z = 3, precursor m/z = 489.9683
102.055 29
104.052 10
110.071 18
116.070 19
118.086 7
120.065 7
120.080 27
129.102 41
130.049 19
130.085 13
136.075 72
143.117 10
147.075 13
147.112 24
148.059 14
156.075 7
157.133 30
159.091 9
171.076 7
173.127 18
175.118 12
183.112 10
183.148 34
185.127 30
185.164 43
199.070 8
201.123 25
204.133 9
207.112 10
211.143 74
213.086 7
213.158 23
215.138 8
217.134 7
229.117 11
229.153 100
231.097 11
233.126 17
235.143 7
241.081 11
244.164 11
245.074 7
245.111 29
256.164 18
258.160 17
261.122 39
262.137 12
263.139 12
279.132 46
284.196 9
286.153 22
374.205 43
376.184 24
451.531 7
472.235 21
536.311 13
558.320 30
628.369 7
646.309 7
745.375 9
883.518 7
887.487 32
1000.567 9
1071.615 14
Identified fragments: a2 = 185.164 | y1-H2O = 129.102 | y9 = 887.487 | y6 = 558.320 | y1 = 147.112 | b2 = 213.158 | y11 = 1071.615 | y1-NH3 = 130.085 | y11++ = 536.311 | b3 = 284.196 | y2 = 204.133 | y10 = 1000.567 | y13++ = 628.369
Potential peptides:
1. VLAIAISNKPGSLGK (confident)
PTMs: none
Formula: C66H118N18O19
Precursor error: +0.7 ppm
Backbone bonds with an ion: 8 of 14
Taxon: Blautia producta
Precursor neutral mass: 1466.883 Da
Residues whose order the peaks leave open: V1-L2, S7-K9, P10-L13

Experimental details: The sample material stems from Blautia producta ATCC 27340 = DSM 2950. The sample: strain: DSM 2950; genome: CP039126; material: cells; time: exponential phase; medium: YCFA; extract: low-molecular-weight fraction, basic depletion (ACN/TEAB). Protease for the digest: trypsin. These are HCD spectra.